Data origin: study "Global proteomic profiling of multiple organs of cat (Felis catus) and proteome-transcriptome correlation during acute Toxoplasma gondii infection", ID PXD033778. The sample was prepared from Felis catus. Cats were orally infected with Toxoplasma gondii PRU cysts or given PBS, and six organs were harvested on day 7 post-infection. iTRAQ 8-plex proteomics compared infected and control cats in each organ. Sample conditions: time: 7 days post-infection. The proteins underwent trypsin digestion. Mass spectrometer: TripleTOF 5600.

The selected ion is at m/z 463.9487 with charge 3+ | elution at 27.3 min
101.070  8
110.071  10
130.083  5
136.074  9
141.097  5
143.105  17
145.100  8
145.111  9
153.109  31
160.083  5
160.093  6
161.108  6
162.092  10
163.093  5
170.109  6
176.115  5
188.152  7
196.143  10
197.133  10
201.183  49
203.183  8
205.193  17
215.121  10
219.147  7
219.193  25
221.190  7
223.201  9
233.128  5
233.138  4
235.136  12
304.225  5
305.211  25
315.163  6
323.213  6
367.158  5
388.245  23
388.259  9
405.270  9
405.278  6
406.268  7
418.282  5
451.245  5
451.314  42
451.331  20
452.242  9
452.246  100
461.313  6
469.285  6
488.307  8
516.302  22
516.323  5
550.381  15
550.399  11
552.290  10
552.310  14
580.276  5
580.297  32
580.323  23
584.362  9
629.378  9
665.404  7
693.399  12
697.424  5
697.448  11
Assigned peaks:
y1: 451.314
y2: 550.381
y3: 697.448
b4: 693.399
intact tag: 305.211
Assignment: (+304.21)-SGLMFVK(+304.21)
Match probability: 85%
Competing matches: -
Elemental formula: C50[13C]14H108N14[15N]2O15S; Precursor mass error: -4.9 ppm; Species: Felis catus; Measured neutral mass: 1388.824 Da